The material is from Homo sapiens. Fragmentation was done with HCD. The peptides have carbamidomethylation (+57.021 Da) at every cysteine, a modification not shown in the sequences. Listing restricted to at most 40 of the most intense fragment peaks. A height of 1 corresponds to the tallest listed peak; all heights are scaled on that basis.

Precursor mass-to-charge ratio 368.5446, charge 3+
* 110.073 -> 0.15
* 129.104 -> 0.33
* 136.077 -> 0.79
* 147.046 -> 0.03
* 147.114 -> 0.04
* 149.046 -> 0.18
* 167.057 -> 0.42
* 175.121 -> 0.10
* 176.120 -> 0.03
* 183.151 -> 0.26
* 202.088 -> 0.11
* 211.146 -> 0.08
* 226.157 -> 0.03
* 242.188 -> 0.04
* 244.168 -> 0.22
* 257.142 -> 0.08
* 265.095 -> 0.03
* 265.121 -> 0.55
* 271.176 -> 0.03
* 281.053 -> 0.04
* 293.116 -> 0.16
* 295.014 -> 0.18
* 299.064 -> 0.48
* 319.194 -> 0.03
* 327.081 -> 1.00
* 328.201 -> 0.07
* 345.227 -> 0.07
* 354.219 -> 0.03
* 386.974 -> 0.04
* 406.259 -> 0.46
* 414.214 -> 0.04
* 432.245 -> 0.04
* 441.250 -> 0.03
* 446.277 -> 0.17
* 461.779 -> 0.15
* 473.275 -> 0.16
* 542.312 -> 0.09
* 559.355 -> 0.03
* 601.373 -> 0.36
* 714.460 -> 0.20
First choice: YEPLKTQPK (firm)
Modified residues: none; Calculated mass: 1102.6023 Da; Explained intensity: 53%; Bond coverage: 6 of 8; Organism: Homo sapiens; Order not shown by the fragments: Y1-E2, T6-Q7
Annotated peaks: 136.08 [immonium Y], 265.12 [a2], 406.26 [y7^2], 601.37 [y5], 129.10 [y1-H2O], 183.15 [internal PL-CO], 244.17 [y2], 714.46 [y6], 473.28 [y4], 293.12 [b2], 461.78 [y8-H2O^2], 211.15 [internal PL], 147.11 [y1], 242.19 [internal LK], 226.16 [y2-H2O], 271.18 [y7^3], 354.22 [y3-H2O]